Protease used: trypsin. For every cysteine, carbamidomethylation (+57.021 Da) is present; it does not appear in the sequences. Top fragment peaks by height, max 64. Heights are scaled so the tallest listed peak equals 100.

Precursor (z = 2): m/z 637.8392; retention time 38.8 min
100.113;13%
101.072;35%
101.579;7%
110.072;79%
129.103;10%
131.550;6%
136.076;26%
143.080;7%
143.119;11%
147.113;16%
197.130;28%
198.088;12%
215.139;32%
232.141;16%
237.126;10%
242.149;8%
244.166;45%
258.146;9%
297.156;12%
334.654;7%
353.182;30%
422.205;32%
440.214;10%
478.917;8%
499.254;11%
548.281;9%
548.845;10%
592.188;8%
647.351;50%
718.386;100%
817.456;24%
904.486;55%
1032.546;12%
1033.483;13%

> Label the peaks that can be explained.
| m/z | ion |
|---|---|
| 232.14 | y2 +GR |
| 647.35 | y6 |
| 718.39 | y7 +A |
| 817.46 | y8 +V |
| 904.49 | y9 +S |
| 1032.55 | y10 +Q |
| 353.18 | b3-H2O |
| 440.21 | b4-H2O |
| 215.14 | a2 |
| 242.15 | IQ internal |
| 258.15 | SVA internal |
| 101.07 | immonium Q |

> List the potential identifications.
1) EIQSVATNSIGR [0.99]

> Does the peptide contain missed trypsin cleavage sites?
It has none.